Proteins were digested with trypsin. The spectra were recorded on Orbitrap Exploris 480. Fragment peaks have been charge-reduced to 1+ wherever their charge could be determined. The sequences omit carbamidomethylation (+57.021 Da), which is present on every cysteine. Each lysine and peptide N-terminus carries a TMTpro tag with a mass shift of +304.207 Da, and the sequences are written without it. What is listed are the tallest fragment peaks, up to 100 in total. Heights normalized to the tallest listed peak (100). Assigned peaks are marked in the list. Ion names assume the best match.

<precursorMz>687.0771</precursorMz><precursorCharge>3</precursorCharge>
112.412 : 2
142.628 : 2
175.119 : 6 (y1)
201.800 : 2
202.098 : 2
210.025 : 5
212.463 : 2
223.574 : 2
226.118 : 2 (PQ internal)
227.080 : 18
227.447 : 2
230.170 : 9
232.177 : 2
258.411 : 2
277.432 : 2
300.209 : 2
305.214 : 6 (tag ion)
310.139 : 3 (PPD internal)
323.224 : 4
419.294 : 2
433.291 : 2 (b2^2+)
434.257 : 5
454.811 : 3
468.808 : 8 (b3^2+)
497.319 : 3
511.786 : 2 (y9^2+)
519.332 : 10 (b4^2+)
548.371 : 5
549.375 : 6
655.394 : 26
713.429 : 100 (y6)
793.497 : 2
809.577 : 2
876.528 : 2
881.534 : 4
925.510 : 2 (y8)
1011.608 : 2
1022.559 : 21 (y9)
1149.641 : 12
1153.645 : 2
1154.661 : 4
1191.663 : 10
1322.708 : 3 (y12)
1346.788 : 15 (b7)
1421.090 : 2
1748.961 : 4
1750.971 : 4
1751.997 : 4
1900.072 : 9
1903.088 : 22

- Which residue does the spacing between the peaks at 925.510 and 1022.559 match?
  Gap of 97.049 observed, consistent with residue mass 97.053 for proline (P).

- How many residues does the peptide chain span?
  Length: 13 residues.

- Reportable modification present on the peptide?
  No, there is none to report.

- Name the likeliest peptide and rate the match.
  #1 KQATPPDPQLSLR | secure, 99%

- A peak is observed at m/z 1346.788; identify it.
  The peak at m/z 1346.788 is the ion b7, which here means the first 7 residues (KQATPPD), charge 1+.

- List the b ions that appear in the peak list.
  b2, b3, b4 and b7.

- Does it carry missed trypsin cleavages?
  1 left uncut: after K1.

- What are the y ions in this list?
  y1, y6, y8, y9 and y12.